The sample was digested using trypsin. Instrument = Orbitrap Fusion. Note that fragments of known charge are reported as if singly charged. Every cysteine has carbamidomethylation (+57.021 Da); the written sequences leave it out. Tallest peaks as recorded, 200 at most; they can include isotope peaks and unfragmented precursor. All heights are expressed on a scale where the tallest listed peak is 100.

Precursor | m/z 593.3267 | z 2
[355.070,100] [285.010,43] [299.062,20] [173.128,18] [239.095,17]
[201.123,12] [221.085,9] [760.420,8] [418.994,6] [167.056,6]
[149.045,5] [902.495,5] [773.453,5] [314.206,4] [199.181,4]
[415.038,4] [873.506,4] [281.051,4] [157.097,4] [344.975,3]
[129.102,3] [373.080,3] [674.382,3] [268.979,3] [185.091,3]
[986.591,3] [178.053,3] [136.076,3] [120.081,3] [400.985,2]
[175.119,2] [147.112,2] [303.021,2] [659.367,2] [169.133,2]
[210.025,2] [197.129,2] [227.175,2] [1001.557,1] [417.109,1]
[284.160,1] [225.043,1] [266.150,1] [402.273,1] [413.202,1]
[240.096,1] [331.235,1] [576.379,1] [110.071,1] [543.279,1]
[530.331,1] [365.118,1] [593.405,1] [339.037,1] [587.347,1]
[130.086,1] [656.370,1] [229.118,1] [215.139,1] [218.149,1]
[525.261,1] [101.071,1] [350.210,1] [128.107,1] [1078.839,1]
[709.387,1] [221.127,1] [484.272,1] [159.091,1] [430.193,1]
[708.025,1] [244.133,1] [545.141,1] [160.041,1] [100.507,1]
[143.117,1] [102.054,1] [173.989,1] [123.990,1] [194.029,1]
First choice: SPVEVSADILR, 90%
PTMs: none; Chemical formula: C51H88N14O18; Theoretical neutral mass: 1184.6401 Da; Precursor error: -1.1 ppm; Bonds covered: 6 of 10; Order taken from the database: S1-P2, A7-L10
Assigned peaks: 102.054 = Imm-E; 157.097 = a2; 175.119 = y1; 185.091 = b2; 266.150 = b3-H2O; 284.160 = b3; 413.202 = b4; 587.347 = y5; 656.370 = y6-H2O; 674.382 = y6; 773.453 = y7; 902.495 = y8; 1001.557 = y9